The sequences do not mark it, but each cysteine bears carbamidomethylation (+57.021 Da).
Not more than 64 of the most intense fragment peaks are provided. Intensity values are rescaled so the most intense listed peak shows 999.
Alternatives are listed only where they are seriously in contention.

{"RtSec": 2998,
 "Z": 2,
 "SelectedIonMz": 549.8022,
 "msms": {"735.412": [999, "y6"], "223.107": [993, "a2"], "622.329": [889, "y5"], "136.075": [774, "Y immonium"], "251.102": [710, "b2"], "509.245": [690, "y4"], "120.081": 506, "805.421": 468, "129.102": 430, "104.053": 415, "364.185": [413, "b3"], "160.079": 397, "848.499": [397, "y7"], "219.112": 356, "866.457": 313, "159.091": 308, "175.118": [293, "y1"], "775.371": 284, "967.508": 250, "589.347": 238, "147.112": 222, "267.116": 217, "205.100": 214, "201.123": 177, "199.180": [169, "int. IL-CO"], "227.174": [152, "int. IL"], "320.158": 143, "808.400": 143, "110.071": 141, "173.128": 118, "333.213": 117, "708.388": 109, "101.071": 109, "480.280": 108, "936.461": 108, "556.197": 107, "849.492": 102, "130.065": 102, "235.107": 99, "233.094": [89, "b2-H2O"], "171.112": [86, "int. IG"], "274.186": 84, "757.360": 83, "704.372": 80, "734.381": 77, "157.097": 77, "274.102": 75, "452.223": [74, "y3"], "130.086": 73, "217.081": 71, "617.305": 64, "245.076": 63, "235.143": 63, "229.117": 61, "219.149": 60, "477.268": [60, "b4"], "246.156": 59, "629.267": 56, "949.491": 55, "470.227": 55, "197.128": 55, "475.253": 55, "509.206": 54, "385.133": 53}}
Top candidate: SYILIGNYR, 0.99
PTMs: none; Formula: C51H79N13O14; Matched intensity: 47%; Observed mass: 1097.590 Da

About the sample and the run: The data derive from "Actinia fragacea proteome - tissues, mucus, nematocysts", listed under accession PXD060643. The biological source of the sample is Actinia fragacea. Recorded for this sample: material: nematocysts; extract: SDT buffer protein extract, trypsin digest. Protein cleavage by trypsin. Measurements were performed with Q Exactive HF as the instrument.